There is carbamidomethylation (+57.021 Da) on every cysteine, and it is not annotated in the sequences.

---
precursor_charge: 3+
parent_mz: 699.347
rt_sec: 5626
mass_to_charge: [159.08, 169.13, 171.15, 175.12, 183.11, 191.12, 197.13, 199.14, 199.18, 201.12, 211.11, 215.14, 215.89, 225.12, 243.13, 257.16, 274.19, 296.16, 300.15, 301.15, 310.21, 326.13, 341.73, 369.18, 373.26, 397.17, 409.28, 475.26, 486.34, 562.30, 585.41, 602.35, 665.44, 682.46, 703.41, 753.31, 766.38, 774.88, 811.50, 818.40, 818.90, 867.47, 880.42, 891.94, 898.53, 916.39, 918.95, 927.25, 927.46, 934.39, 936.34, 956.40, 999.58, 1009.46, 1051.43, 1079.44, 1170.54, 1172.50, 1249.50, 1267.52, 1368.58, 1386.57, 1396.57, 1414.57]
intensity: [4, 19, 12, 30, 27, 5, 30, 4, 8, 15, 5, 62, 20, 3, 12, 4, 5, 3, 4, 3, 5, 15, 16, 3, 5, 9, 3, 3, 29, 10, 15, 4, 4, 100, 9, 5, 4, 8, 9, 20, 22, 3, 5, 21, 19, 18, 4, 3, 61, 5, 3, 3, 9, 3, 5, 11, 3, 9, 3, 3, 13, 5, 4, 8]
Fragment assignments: nothing assigned
Likeliest peptide: none found
Measured neutral mass: 2095.019 Da

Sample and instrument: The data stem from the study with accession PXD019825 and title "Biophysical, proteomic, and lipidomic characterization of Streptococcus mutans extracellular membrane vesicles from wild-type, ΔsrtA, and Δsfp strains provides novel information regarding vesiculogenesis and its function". The sample comes from Streptococcus mutans serotype C. Sample details: material: cytoplasmic membrane; medium: Terleckyj defined medium; genotype: sfp deletion. Enzyme: trypsin. Instrument = Q Exactive HF.